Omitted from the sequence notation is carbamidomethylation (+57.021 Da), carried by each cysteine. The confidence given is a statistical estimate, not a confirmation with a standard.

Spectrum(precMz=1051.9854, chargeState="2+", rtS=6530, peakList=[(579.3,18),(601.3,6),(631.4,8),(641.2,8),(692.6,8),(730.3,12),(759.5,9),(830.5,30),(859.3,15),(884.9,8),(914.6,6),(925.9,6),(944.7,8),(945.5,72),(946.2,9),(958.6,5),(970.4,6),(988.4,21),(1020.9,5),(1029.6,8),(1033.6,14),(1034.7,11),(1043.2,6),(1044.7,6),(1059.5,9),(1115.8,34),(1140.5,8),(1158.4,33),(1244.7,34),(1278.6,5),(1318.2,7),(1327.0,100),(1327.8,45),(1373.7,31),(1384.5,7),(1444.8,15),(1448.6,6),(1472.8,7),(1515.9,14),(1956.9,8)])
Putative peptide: EAEEEAAEEAVDAQEELLK
Reliability: 99%
Not ruled out: nothing close
Modifications: none | Elemental formula: C87H139N21O39 | Calculated monoisotopic mass: 2101.9539 Da | Precursor mass error: +1.1 ppm | Explained intensity: 56% | Backbone bonds with an ion: 10 of 18 | Species: Bacillus subtilis | Precursor neutral mass: 2101.956 Da | Residues the ladder does not order: E1-E5, E15-K19
Peak labels:
y5: 631.4
b6-H2O: 641.2
b7: 730.3
y6: 759.5
y7: 830.5
b8: 859.3
y8: 945.5
b9-H2O: 970.4
b9: 988.4
precursor-H2O^2: 1043.2
y9: 1044.7
b10: 1059.5
y10: 1115.8
b11-H2O: 1140.5
b11: 1158.4
y11: 1244.7
y12: 1373.7
y13: 1444.8
b14: 1472.8
y14: 1515.9

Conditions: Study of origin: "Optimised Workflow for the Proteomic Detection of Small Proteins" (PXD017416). Species sampled: Bacillus subtilis subsp. subtilis str. 168. Digested with trypsin. Spectra were acquired by CID fragmentation. Expect fragment mass errors of up to 0.5 m/z.